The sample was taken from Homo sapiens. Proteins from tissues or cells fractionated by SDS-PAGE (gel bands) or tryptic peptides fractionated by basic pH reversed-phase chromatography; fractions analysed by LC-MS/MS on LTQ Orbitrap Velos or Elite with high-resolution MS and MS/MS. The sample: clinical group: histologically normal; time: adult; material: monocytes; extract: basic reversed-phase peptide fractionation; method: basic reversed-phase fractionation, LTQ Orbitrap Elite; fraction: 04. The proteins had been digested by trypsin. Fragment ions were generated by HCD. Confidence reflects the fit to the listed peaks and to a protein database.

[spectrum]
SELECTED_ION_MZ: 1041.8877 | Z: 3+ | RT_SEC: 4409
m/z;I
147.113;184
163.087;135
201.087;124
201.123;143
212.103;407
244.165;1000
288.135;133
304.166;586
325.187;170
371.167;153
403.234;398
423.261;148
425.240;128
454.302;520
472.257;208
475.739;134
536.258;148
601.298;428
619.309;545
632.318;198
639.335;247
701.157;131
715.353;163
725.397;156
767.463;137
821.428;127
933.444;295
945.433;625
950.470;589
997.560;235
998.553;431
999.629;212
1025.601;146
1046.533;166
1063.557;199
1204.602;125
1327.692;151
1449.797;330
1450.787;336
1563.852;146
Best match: [Carbamyl]-HGLANLTAELLQQGANPNLQTEEALPLPK
Probability correct: 0.90
Monoisotopic mass: 3122.6360 Da | Mass error: +1.7 ppm | Backbone bonds with an ion: 11 of 28 | Source protein: Rabankyrin-5 (ANKFY1, Q9P2R3) | Organism: Homo sapiens | Neutral mass: 3122.641 Da
Annotation: 244.165 y2; 950.470 b9; 454.302 y4; 212.103 internal NP; 1449.797 y13; 933.444 b9-NH3; 997.560 y9; 1063.557 b10; 632.318 b6-NH3; 147.113 y1; 325.187 internal PNL; 1046.533 b10-NH3; 725.397 y13++; 371.167 internal QGAN; 536.258 b5; 1563.852 y14; 767.463 y7; 475.739 b9++; 821.428 b8; 201.087 internal AE